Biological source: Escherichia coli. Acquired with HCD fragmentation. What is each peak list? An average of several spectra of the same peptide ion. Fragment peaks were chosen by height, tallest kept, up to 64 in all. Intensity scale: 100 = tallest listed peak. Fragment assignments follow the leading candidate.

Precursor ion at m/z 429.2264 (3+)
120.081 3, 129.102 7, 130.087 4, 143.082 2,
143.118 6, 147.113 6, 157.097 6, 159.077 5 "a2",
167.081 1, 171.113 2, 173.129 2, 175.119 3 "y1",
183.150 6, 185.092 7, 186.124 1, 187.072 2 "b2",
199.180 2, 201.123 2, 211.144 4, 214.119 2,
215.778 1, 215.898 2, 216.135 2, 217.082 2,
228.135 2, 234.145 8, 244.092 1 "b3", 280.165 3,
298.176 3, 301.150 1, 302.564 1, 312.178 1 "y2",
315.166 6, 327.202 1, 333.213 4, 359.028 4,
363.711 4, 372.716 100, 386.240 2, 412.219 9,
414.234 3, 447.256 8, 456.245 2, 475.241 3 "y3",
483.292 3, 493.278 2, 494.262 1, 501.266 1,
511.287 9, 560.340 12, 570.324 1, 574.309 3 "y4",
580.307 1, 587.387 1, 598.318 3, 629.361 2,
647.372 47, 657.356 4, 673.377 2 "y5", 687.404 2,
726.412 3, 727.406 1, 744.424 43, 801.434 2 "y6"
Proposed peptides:
1. DAGIQQVVYHR [0.90]
Modified residues: none; Monoisotopic mass: 1284.6575 Da; Intensity explained: 6%; Bond coverage: 8 of 10; Stretches of unproven order: D1-A2, I4-Q5